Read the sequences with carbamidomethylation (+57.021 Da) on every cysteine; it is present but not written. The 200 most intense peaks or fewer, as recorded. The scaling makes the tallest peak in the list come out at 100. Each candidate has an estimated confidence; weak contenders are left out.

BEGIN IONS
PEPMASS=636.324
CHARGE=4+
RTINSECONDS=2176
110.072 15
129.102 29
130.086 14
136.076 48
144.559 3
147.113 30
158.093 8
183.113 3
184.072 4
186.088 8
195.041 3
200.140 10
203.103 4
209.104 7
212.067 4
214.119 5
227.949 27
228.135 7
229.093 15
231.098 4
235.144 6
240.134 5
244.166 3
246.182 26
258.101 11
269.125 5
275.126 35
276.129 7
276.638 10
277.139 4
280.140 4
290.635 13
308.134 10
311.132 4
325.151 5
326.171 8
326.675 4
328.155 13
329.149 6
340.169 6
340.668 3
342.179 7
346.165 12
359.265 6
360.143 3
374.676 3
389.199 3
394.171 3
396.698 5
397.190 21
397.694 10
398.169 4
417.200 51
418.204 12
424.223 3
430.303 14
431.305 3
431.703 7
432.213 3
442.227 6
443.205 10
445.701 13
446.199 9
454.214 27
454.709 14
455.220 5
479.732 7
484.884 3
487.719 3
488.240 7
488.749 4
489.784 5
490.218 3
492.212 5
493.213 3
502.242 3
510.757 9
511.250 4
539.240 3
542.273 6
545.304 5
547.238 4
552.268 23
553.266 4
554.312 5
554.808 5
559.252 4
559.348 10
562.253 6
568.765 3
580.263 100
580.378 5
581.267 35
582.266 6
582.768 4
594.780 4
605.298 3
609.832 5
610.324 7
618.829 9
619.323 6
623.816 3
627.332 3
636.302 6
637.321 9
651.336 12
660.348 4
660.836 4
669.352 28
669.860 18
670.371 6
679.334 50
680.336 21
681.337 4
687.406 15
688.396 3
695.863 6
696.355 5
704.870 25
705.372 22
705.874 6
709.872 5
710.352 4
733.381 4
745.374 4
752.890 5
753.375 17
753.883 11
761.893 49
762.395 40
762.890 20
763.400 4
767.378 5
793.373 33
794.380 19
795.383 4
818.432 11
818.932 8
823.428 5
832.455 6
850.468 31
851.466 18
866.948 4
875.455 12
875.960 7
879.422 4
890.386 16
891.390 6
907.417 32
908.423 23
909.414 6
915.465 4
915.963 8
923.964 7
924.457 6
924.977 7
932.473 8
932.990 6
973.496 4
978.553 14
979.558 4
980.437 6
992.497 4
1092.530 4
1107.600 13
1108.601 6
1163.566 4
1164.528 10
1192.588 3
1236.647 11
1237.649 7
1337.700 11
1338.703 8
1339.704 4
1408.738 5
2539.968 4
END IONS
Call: HHAAYVNNLNATEEKYQEALVK
Est. probability: 0.99
PTMs: none
Calculated monoisotopic mass: 2541.2612 Da
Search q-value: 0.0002
Stretches of unproven order: none
What each peak is: 147.113 (y1), 246.182 (y2), 359.265 (y3), 430.303 (y4), 559.348 (y5), 687.406 (y6), 850.468 (y7), 978.553 (y8), 489.784 (y8^2), 1107.600 (y9), 554.312 (y9^2), 1236.647 (y10), 618.829 (y10^2), 1337.700 (y11), 669.352 (y11^2), 1408.738 (y12), 704.870 (y12^2), 761.893 (y13^2), 818.432 (y14^2), 875.455 (y15^2), 932.473 (y16^2), 275.126 (b2), 346.165 (b3), 417.200 (b4), 209.104 (b4^2), 580.263 (b5), 290.635 (b5^2), 679.334 (b6), 340.169 (b6^2), 793.373 (b7), 397.190 (b7^2), 907.417 (b8), 454.214 (b8^2), 510.757 (b9^2), 129.102 (y1-H2O), 130.086 (y1-NH3), 670.371 (y6-NH3), 832.455 (y7-H2O), 545.304 (y9-H2O^2), 609.832 (y10-H2O^2), 610.324 (y10-NH3^2), 660.348 (y11-H2O^2), 660.836 (y11-NH3^2), 695.863 (y12-H2O^2), 696.355 (y12-NH3^2), 752.890 (y13-H2O^2), 753.375 (y13-NH3^2), 866.948 (y15-NH3^2), 923.964 (y16-NH3^2), 973.496 (y17-NH3^2), 328.155 (b3-H2O), 562.253 (b5-H2O), 890.386 (b8-NH3), 445.701 (b8-NH3^2), 502.242 (b9-NH3^2), 594.780 (b11-NH3^2), 552.268 (a5), 651.336 (a6), 879.422 (a8), 158.093 (internal-NA-CO), 186.088 (internal-NA), 200.140 (internal-NL-CO), 203.103 (internal-TE-CO), 214.119 (internal-VN), 228.135 (internal-NL), 229.093 (internal-NN), 231.098 (internal-TE), 280.140 (internal-HAA), 342.179 (internal-NNL), 360.143 (internal-TEE), 442.227 (internal-QEAL), 443.205 (internal-HAAY), 492.212 (internal-YQEA), 110.072 (imm H), 136.076 (imm Y), 276.129 (b2 13C), 340.668 (b6^2 13C), 397.694 (b7^2 13C), 418.204 (b4 13C), 431.305 (y4 13C), 446.199 (b8-NH3^2 13C), 493.213 (internal-YQEA 13C), 581.267 (b5 13C), 582.266 (b5 13C2), 680.336 (b6 13C), 681.337 (b6 13C2), 705.372 (y12^2 13C), 705.874 (y12^2 13C2), 753.883 (y13-NH3^2 13C), 762.395 (y13^2 13C), 762.890 (y13^2 13C2), 794.380 (b7 13C), 795.383 (b7 13C2), 818.932 (y14^2 13C), 851.466 (y7 13C), 875.960 (y15^2 13C), 891.390 (b8-NH3 13C), 908.423 (b8 13C), 979.558 (y8 13C), 1108.601 (y9 13C), 1237.649 (y10 13C), 1338.703 (y11 13C), 1339.704 (y11 13C2)

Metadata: The study's record names Mus musculus and Heterocephalus glaber. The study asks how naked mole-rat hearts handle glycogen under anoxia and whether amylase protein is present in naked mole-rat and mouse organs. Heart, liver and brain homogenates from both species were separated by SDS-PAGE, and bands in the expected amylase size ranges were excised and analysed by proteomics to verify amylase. Experimental condition: extract: in-gel tryptic digest. The proteins were cleaved with trypsin. Instrument: Orbitrap Exploris 480 (fragmentation by HCD).